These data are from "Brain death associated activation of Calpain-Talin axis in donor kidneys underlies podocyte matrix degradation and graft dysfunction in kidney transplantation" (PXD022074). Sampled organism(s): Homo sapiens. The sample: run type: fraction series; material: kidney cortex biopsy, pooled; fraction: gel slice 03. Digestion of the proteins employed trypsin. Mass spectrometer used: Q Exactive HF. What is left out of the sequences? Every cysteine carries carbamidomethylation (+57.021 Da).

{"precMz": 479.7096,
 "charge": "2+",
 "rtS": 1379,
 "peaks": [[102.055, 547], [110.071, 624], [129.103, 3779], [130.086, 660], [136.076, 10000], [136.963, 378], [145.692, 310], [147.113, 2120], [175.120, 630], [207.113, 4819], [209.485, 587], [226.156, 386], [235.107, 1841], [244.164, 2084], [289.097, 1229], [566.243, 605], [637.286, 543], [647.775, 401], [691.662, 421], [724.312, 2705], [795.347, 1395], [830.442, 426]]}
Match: YASACQMK
Certainty: 0.99
Next best: n/a
PTMs: only the fixed ones | Elemental formula: C39H63N11O13S2 | Calculated monoisotopic mass: 957.4048 Da | Precursor mass error: -0.2 ppm | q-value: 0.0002 | Taxon: Homo sapiens
Marked peaks: 129.103 = y1-H2O | 130.086 = y1-NH3 | 136.076 = imm(Y) | 147.113 = y1 | 207.113 = a2 | 235.107 = b2 | 289.097 = int CQ | 566.243 = y4 | 637.286 = y5 | 724.312 = y6 | 795.347 = y7